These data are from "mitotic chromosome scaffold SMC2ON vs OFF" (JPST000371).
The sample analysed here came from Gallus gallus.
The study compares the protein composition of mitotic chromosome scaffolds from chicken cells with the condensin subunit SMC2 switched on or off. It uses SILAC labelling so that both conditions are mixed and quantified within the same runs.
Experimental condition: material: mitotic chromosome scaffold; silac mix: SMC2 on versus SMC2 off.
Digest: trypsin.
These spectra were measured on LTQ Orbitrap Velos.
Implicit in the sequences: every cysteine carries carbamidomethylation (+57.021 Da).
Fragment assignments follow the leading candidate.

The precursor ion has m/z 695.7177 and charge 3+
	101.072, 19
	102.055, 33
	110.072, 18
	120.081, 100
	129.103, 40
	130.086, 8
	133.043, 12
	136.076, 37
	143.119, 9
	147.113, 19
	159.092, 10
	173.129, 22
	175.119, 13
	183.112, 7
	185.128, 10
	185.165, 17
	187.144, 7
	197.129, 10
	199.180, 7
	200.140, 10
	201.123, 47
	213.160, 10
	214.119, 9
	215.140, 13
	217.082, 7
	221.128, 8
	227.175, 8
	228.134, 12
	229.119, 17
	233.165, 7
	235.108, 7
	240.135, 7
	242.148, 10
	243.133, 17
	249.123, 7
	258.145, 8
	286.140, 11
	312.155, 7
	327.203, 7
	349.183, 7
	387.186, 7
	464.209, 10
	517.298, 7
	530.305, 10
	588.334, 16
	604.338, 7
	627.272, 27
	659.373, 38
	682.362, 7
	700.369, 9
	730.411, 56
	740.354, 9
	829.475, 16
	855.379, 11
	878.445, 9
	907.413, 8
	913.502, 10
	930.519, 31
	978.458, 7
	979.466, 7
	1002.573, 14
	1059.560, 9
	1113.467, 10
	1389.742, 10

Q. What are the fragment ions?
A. 147.113 y1 +K, 517.298 y4 +LQE, 588.334 y5 +A, 659.373 y6 +A, 730.411 y7 +A, 829.475 y8 +V, 930.519 y9 +T, 1059.560 y10 +E, 258.145 b2 +EK, 387.186 b3 +E, 913.502 b8, 129.103 y1-H2O, 130.086 y1-NH3, 240.135 b2-H2O, 102.055 a1, 214.119 int. AAA, 242.148 int. VAA, 327.203 int. IVN, 101.072 imm. Q

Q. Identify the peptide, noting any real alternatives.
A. EKESIIVNLETVAAALQEK
Confidence: almost certain
Alternative assignments: n/a

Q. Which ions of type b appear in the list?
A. b2, b3 and b8.